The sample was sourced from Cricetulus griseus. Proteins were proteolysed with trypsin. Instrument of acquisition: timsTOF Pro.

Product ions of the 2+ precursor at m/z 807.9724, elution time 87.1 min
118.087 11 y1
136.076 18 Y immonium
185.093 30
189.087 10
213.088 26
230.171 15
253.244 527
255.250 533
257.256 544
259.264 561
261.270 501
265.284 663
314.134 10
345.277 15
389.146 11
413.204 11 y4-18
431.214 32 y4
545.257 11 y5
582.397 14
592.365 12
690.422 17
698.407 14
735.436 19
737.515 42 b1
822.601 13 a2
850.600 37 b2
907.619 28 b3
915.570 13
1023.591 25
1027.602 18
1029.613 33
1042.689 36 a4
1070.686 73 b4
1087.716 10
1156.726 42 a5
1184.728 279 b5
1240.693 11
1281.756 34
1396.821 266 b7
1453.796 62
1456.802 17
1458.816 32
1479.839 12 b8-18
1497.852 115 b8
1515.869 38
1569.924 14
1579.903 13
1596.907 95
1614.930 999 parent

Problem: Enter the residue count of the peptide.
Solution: The peptide has 9 residues.

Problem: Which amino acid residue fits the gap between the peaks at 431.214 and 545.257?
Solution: A residue mass of 114.043, that of asparagine (N), matches the observed gap of 114.043.

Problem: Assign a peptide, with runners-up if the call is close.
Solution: (tmtpro)-K(tmtpro)IGYNPDTV
Probability correct: 99%